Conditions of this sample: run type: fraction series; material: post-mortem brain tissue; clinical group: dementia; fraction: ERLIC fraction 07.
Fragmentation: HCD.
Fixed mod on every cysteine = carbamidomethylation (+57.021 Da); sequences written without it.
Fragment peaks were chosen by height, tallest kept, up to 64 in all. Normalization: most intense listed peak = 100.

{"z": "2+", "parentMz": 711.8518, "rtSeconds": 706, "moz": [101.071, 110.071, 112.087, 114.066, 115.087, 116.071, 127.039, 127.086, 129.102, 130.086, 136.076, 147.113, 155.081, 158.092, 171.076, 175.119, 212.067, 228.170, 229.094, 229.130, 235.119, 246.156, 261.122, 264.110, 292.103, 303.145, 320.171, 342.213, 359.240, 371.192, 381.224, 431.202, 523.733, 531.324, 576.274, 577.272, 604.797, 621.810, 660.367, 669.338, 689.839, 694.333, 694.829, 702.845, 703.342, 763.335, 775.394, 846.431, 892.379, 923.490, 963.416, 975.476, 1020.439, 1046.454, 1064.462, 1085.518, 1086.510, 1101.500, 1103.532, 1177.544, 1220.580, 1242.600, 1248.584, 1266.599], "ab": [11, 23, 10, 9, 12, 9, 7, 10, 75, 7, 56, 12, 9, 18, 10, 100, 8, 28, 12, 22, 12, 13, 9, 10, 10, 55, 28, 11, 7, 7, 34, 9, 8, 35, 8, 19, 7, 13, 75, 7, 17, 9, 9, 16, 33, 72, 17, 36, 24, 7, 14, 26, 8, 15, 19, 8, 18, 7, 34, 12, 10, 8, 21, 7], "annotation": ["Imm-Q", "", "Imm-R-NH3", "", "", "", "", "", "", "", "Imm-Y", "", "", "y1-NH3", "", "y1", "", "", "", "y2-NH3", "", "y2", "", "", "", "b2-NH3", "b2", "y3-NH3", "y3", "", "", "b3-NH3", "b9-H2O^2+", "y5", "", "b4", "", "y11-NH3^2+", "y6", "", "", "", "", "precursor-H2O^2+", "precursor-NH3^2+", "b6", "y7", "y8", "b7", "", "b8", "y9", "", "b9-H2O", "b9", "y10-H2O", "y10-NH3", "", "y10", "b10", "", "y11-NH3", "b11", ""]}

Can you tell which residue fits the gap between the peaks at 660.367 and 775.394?
The separation is 115.027, consistent with aspartate (D) at residue mass 115.027.

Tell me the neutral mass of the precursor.
Evaluating 2 × (m/z − 1.00728) gives 1421.689 Da.

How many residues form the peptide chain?
Number of residues: 12.

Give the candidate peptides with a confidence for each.
YRQEADEATLAR 99%

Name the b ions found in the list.
b2, b4, b6, b7, b8, b9, b10 and b11.

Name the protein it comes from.
Glial fibrillary acidic protein (GFAP, P14136), residues 172 to 183.